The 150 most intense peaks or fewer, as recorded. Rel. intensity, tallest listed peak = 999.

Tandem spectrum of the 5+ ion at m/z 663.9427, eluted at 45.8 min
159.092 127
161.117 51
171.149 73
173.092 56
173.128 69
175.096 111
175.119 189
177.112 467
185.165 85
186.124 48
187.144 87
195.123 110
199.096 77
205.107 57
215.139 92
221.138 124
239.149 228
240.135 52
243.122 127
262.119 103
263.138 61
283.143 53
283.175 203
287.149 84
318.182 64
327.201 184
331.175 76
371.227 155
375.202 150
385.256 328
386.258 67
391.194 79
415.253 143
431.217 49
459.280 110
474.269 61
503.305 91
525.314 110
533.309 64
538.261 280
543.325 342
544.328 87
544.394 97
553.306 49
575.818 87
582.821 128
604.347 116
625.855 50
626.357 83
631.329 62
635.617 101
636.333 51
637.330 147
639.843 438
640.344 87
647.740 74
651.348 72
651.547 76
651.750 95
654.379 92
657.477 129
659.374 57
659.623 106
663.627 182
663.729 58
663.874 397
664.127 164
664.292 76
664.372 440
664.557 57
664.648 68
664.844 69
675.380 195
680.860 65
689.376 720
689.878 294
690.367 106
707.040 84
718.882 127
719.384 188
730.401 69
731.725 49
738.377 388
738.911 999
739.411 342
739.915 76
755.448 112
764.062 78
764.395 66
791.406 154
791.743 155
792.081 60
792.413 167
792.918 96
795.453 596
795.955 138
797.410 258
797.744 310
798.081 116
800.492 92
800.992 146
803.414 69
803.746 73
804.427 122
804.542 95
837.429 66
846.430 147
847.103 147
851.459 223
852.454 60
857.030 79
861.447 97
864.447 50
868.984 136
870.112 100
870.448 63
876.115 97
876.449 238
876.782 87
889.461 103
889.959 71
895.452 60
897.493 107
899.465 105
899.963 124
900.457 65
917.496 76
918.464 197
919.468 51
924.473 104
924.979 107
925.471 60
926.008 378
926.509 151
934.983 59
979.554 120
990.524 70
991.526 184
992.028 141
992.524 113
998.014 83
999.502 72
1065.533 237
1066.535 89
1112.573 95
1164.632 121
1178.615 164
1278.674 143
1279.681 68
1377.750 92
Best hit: RPQILGGLSRGDADFVDAIHTSTFAM(+15.99)GTPIR, 0.90
Mods: oxidation on M26; Molecular formula: C144H231N43O45S; Calculated mass: 3314.6830 Da; Mass error: -1.8 ppm; Explained intensity: 17%; Backbone bonds with an ion: 12 of 30; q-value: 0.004
Explained peaks: y1 = 175.119 | b4-18^2 = 239.149 | y3 = 385.256 | y3 13C = 386.258 | y5-18 = 525.314 | y5 = 543.325 | y5 13C = 544.328 | b12^2 = 625.855 | y6-64 = 626.357 | b20^3 = 707.040 | b14^2 = 718.882 | b14^2 13C = 719.384 | b15^2 = 792.413 | b15^2 13C = 792.918 | b23^3 = 803.414 | b23^3 13C = 803.746 | b25^3 = 876.115 | b25^3 13C = 876.449 | b25^3 13C2 = 876.782 | b17^2 = 899.465 | b17^2 13C = 899.963 | b17^2 13C2 = 900.457 | b18^2 = 934.983 | b19^2 = 991.526 | b19^2 13C = 992.028 | b19^2 13C2 = 992.524
Further peaks fit a co-eluting peptide: FKGTVAAEGGFLVVNGQKITVFSER [z=4] - y3 = 391.194 | b5 = 533.309 | y4 = 538.261 | b6 = 604.347 | y5 = 637.330 | b7 = 675.380 | y6 = 738.377 | b8 = 804.427 | y7 = 851.459 | b9 = 861.447 | b10 = 918.464 | y8 = 979.554 | b11 = 1065.533 | y10 = 1164.632 | b12 = 1178.615 | y11 = 1278.674 | y12 = 1377.750

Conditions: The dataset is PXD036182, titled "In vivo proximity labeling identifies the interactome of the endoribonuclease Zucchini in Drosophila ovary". This sample is of Drosophila melanogaster origin. Conditions of this sample: material: ovary; extract: streptavidin-enriched biotinylated peptides. Digest: trypsin. Spectra were recorded on Orbitrap Eclipse using HCD fragmentation.